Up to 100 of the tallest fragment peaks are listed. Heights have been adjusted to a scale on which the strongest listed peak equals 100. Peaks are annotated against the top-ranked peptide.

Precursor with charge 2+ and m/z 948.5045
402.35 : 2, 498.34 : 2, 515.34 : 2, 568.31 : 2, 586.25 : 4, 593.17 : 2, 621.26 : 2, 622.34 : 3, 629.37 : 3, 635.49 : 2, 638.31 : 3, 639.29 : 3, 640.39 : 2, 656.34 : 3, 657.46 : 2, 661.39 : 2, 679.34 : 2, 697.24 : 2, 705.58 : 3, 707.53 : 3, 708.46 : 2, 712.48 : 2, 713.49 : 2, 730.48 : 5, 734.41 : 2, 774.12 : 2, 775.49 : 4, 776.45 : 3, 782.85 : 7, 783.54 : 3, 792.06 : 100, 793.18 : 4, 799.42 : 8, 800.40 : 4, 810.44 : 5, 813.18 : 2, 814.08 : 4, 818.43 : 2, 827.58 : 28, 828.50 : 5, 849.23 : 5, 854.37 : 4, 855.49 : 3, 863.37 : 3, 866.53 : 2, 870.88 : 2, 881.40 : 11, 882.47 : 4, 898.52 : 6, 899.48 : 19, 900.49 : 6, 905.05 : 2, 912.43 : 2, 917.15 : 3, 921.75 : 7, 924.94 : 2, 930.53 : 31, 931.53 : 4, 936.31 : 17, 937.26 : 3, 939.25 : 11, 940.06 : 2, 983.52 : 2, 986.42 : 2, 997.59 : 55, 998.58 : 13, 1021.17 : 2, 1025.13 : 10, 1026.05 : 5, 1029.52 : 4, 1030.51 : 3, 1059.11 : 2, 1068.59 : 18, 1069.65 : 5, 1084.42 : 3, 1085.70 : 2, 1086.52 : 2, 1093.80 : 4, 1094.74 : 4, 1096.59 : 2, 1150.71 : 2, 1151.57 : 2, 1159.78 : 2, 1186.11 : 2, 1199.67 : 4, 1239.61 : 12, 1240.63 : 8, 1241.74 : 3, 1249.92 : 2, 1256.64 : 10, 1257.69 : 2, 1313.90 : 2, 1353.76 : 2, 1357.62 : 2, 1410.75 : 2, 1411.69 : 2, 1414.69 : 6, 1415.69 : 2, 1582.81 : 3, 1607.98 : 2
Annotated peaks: y5 = 515.34, y6 = 629.37, y7 = 730.48, y9 = 900.49, y10 = 997.59, y11 = 1068.59, y12 = 1199.67, y13 = 1256.64, y15 = 1414.69, y17 = 1582.81, y17²⁺ = 792.06, y18²⁺ = 827.58, b10 = 899.48, b17 = 1607.98, b7-H2O = 622.34, b9-H2O = 810.44, b10-H2O = 881.40, y13-NH3 or a14 = 1239.61, p-H2O²⁺ = 939.25, y10 M+1 = 998.58, y11 M+1 = 1069.65, y13 M+1 = 1257.69, y15 M+1 = 1415.69
Putative peptide: EIAPAGTGMAPGLTNIIGGR
Reliability: firm, 99%
PTMs: none
Error: +0.5 ppm
Explained intensity: 54%
Backbone bonds with an ion: 12 of 19
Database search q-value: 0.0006
Precursor neutral mass: 1894.994 Da

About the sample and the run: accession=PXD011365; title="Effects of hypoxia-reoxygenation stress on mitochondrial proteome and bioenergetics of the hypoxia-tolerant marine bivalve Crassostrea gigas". Sample source (organism): Magallana gigas. Enzyme used for proteolysis: trypsin. MS2 resolution: low (0.5 m/z tolerance).